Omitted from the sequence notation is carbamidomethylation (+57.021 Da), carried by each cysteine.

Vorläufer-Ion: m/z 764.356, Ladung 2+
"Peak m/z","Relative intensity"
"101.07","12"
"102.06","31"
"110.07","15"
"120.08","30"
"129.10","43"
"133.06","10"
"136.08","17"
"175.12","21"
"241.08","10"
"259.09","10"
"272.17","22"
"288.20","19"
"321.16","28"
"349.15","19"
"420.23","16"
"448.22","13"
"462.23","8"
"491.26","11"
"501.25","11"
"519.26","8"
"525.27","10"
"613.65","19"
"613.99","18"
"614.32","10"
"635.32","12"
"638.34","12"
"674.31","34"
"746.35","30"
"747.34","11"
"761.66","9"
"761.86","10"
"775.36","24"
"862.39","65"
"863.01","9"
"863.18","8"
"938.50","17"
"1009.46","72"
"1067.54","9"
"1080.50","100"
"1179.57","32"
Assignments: 175.12 [y1], 462.23 [y4], 674.31 [y6], 775.36 [y7], 862.39 [y8], 1009.46 [y9], 1080.50 [y10], 1179.57 [y11], 349.15 [b4], 448.22 [b5], 519.26 [b6], 501.25 [b6-H2O], 321.16 [a4], 491.26 [a6], 102.06 [immonium E], 120.08 [immonium F]
Interpretation: GSGFVAFSTPDEASR
How sure: almost certain
Modified residues: none; Monoisotopic mass: 1526.7001 Da; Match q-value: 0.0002; Measured neutral mass: 1526.697 Da; Order not fixed by the main ion series: G1-F4, P10-D11, E12-S14

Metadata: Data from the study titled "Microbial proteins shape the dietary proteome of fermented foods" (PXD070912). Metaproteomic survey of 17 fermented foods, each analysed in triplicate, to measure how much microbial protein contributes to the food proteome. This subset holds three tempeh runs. The digestion used trypsin. Precursors were fragmented using HCD; instrument: Orbitrap Exploris 480.